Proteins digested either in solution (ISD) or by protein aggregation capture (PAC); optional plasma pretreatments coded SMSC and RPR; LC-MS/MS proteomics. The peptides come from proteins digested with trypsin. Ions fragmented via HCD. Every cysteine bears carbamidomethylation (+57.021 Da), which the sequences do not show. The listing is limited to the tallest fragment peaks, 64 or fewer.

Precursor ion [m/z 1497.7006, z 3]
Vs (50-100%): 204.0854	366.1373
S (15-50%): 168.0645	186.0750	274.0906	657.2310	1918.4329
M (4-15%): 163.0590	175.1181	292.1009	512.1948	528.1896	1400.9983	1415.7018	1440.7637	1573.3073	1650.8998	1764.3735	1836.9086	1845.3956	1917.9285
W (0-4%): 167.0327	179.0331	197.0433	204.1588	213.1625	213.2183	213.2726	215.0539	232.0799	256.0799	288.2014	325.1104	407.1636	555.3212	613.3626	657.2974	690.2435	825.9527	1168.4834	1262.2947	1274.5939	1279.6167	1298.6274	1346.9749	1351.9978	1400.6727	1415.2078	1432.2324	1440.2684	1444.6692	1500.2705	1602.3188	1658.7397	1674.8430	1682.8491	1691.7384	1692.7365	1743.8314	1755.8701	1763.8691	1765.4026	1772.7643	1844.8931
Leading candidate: unknown
Measured neutral mass: 4490.080 Da